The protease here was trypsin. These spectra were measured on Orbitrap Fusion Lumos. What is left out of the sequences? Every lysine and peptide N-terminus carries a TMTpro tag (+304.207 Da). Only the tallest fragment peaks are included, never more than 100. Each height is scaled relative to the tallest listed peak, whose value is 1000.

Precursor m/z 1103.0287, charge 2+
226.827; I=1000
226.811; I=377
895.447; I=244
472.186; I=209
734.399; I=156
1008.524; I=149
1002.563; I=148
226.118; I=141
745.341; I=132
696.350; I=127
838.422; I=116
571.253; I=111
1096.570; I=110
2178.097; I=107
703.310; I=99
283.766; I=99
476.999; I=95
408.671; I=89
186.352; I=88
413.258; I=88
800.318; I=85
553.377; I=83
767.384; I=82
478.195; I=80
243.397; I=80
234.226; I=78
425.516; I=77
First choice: EFDAAGISFPYPQMDVN (fairly high, 90%)
Formula: C94[13C]7H146N20[15N]2O31S | Calculated mass: 2204.0421 Da | Matched intensity: 29% | Backbone bonds with an ion: 7 of 16 | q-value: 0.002 | Measured neutral mass: 2204.043 Da | Specificity: one end was not made by the enzyme | Residues whose order the peaks leave open: E1-D3, S8-Y11, P12-Q13, M14-N17
Fragment matches: {"y(4)": 478.20, "y(6)": 703.31, "b(3)": 696.35, "b(4)": 767.38, "b(5)": 838.42, "b(6)": 895.45, "b(7)": 1008.52, "int. PQMD": 472.19, "int. PQMDV": 571.25}